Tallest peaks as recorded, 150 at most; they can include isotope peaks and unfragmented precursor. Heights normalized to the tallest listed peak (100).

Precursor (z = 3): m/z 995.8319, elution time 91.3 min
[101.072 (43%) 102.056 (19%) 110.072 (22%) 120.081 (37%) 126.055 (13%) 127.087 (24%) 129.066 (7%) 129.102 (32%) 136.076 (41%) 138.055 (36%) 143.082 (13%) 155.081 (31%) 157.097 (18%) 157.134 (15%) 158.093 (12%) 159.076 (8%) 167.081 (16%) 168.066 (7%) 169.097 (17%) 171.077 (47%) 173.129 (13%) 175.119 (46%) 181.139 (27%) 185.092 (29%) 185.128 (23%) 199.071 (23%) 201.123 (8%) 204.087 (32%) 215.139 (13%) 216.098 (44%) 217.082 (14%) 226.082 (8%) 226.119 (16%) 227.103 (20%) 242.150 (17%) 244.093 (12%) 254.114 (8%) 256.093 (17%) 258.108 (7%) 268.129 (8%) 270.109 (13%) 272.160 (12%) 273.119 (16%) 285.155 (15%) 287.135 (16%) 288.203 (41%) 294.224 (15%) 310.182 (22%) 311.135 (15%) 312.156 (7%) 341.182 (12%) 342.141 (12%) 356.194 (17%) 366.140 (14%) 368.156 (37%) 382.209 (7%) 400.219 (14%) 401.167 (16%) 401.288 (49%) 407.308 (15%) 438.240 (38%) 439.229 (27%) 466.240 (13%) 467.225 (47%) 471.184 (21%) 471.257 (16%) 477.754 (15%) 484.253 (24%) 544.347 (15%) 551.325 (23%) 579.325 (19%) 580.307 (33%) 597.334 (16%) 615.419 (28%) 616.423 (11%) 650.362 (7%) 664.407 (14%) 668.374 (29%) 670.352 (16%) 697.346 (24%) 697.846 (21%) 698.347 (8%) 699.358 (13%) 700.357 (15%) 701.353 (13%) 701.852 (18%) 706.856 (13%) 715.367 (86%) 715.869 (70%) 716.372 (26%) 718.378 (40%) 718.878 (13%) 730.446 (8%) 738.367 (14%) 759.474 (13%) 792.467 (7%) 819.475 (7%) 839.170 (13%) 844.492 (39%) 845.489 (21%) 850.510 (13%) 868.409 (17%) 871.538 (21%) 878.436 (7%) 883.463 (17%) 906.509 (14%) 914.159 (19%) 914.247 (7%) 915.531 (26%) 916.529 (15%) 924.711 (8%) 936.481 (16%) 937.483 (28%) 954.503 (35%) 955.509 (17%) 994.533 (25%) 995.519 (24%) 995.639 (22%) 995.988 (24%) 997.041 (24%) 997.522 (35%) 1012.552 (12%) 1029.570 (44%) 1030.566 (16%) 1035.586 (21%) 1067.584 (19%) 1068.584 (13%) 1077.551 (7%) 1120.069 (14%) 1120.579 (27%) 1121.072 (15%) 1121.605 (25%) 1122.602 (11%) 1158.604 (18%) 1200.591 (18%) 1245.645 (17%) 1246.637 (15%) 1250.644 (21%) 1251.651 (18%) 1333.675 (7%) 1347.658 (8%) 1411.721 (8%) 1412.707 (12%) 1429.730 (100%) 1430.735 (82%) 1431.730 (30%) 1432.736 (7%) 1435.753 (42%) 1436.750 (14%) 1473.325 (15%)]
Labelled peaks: y(1) (175.12), y(2) (288.20), y(3) (401.29), y(5) (615.42), y(6) (730.45), y(7) (844.49), y(8) (915.53), y(9) (1029.57), y(10) (1158.60), y(11) (1245.65), y(13) (1429.73), y(13)²⁺ (715.37), b(5) (484.25), b(6) (597.33), b(7) (668.37), b(9) (883.46), b(10) (954.50), b(11) (1067.58), y(1)-NH3 (158.09), y(9)-NH3 (1012.55), y(13)-H2O (1411.72), y(13)-NH3 (1412.71), y(13)-NH3²⁺ (706.86), b(3)-NH3 (311.14), b(4)-NH3 (368.16), b(5)-H2O (466.24), b(5)-NH3 (467.23), b(6)-H2O (579.33), b(6)-NH3 (580.31), b(7)-H2O (650.36), b(10)-NH3 (937.48), a(1) (101.07), internal LAS (272.16), internal QGV (285.16), internal ASQ (287.14), internal AQGV (356.19), internal LASQ (400.22), internal SEPS (401.17), Imm-E (102.06), y(5) iso1 (616.42), y(13)²⁺ iso1 (715.87), y(13)²⁺ iso2 (716.37), y(7) iso1 (845.49), y(8) iso1 (916.53), b(10) iso1 (955.51), y(9) iso1 (1030.57), b(11) iso1 (1068.58), y(13) iso1 (1430.74), y(13) iso2 (1431.73), y(13) iso3 (1432.74)
Top hit: QAQGVLASQALSQ(deam)GSEPSSENANDTIILR (prob. 75%) / QAQGVLASQALSQGSEPSSENANDTIILR at M+1 (prob. 25%)
Deamidation and a 13C precursor both add about 1 Da.
Species: Homo sapiens

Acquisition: Organism of origin: Homo sapiens. Conditions of this sample: strain: SH-SY5Y; material: cells; genotype: tetracycline-inducible TrkA expression, induced; treatment: NGF, unstimulated control (SILAC mix); method: Q Exactive, triple SILAC labelling; extract: whole proteome, fractionated; silac time points: 0, 24, 48 h; fraction: F2. Fragmented by HCD.